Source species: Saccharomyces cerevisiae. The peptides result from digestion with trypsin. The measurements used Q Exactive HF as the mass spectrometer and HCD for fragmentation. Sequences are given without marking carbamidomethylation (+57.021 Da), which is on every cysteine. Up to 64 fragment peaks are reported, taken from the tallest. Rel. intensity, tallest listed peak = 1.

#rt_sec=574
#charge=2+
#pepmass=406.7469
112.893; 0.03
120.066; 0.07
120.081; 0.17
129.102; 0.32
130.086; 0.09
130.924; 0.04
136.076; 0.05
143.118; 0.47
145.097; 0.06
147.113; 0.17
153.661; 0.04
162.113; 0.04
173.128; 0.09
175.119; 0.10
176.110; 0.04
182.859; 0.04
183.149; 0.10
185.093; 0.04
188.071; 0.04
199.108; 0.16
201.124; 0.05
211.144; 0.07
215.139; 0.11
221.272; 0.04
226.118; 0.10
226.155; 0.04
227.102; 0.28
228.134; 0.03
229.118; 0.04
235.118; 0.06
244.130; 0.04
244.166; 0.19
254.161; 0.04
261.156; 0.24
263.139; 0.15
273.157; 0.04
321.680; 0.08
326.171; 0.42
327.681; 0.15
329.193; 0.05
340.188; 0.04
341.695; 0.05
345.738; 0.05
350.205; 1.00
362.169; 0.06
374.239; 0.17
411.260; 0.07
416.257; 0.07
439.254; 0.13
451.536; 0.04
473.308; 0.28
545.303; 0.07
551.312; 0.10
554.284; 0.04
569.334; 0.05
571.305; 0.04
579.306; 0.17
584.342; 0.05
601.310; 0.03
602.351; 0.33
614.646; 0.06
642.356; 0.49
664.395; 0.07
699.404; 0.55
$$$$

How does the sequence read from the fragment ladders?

Neutral mass 811.479 Da (precursor m/z 406.7469, 2+).

y ladder from the C-terminus, baseline water + proton = 19.018:
y1 147.113: +128.095 = K
y2 261.156: +114.043 = N
y3 374.239: +113.083 = L/I
y4 473.308: +99.069 = V
y5 602.351: +129.043 = E
y6 699.404: +97.053 = P
MH+ - last y ion: 113.08 = L/I

Beginning at a proton (1.007), read the b ions from the N-terminus:
b2 211.144: +210.137 = tentatively L/I + P, order unknown
b3 340.188: +129.044 = E
b4 439.254: +99.066 = V
From the last b ion to the whole peptide (MH+ - H2O): 355.22 = a gap, left open

Match = IPEVINK, mass (calc.) = 811.480 Da. Caveat: nothing in these steps tells L from I.

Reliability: confident
Peak assignments:
y1: 147.113
y2: 261.156
y3: 374.239
y4: 473.308
y5: 602.351
y6: 699.404
y6++: 350.205
b2: 211.144
b3: 340.188
b4: 439.254
y1-H2O: 129.102
y1-NH3: 130.086
y2-NH3: 244.130
y5-H2O: 584.342
y6-NH3++: 341.695
a2: 183.149
a4: 411.260
int PEV: 326.171